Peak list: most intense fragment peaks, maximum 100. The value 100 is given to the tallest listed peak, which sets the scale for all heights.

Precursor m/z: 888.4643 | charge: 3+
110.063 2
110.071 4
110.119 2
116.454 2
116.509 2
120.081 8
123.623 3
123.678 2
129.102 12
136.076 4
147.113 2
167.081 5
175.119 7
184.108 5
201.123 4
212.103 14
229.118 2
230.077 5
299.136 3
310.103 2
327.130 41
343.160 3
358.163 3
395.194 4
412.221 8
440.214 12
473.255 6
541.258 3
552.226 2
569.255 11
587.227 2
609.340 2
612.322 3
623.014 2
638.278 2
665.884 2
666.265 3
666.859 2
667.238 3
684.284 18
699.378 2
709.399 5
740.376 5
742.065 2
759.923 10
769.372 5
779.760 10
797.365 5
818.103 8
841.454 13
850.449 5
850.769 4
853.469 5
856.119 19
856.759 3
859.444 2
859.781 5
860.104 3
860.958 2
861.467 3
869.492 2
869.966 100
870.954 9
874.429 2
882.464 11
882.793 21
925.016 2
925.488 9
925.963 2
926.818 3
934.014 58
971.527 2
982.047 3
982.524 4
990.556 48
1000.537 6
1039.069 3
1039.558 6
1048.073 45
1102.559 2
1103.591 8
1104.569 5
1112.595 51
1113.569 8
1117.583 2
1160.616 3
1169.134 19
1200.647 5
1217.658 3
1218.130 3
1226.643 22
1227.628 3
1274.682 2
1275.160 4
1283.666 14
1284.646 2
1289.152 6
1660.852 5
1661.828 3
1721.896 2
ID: PNDLEDLKGYTSLSLFLQRPNSR [99%]
Mods: none
Formula: C117H187N33O38
Calculated mass: 2662.3715 Da
Mass error: -0.2 ppm
Explained intensity: 81%
Bond coverage: 14 of 22
Organism: Homo sapiens
Residues the ladder does not order: S14-S22
Peak identities:
ion	m/z
imm(F)	120.081
imm(Y)	136.076
y1	175.119
a2	184.108
internal-SL	201.123
b2	212.103
internal-DL	229.118
internal-ND	230.077
a3	299.136
b3-NH3	310.103
b3	327.130
internal-NDL	343.160
internal-DLE	358.163
a4	412.221
b4	440.214
a5	541.258
b5-NH3	552.226
b5	569.255
y10(2+)	609.340
y5-NH3	612.322
y11(2+)	665.884
b6	684.284
y12(2+)	709.399
y6-NH3	740.376
y13(2+)	759.923
a7	769.372
y20(3+)	779.760
b7	797.365
y21(3+)	818.103
y14(2+)	841.454
y7-NH3	853.469
y22(3+)	856.119
y15-H2O(2+)	860.958
y15-H2O(2+) 13C	861.467
y15(2+)	869.966
parent-H2O(3+)	882.464
parent-NH3(3+)	882.793
y16-H2O(2+)	925.016
y16(2+)	934.014
y17-NH3(2+)	982.047
y17(2+)	990.556
y8-NH3	1000.537
y18-H2O(2+)	1039.069
y18-NH3(2+)	1039.558
y18(2+)	1048.073
y19-H2O(2+)	1103.591
y19(2+)	1112.595
y20-NH3(2+)	1160.616
y20(2+)	1169.134
y10-NH3	1200.647
y21-NH3(2+)	1218.130
y21(2+)	1226.643
y22-NH3(2+)	1275.160
y22(2+)	1283.666
y15-NH3	1721.896

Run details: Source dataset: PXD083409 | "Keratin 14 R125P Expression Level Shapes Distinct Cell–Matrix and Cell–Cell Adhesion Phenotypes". The sample derives from Homo sapiens. Sample details: material: integrin adhesion complexes from keratinocytes; time: 72 h culture; extract: DTBP-crosslinked integrin adhesion complex isolation, in-gel trypsin digestion. Peptides were produced with trypsin as the protease. Instrument | Q Exactive HF.